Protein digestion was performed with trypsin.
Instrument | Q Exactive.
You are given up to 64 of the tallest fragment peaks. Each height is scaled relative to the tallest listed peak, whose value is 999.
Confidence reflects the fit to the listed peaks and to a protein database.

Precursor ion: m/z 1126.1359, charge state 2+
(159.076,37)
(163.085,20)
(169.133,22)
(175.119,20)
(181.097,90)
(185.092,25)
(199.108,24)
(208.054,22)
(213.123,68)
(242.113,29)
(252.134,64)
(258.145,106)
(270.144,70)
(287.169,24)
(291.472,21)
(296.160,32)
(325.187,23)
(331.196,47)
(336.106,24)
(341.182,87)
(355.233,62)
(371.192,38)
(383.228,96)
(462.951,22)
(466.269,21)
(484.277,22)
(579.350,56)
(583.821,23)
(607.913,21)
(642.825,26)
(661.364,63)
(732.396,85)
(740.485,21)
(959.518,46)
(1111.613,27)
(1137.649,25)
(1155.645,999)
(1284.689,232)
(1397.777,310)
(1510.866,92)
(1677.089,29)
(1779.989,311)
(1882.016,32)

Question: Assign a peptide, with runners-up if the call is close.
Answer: TGVITPTAILEPVQVAGTTVQR
Certainty: 98%

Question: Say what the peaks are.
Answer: b2 at 159.08; y1 at 175.12; TP-H2O internal at 181.10; TP internal at 199.11; PTA-H2O internal at 252.13; b3 at 258.15; PTA internal at 270.14; PVQ internal at 325.19; TPTA internal at 371.19; PTAI internal at 383.23; y6 at 661.36; y7 at 732.40; y9 at 959.52; y11-H2O at 1137.65; y11 at 1155.65; y12 at 1284.69; y13 at 1397.78; y14 at 1510.87; y17 at 1779.99

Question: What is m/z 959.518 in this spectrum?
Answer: m/z 959.518, ion y9, the last 9 residues (QVAGTTVQR), charge 1+.

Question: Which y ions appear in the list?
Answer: y1, y6, y7, y9, y11, y12, y13, y14 and y17.

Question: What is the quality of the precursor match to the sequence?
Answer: Compared with the calculated m/z (1126.1364), the error amounts to -0.5 ppm.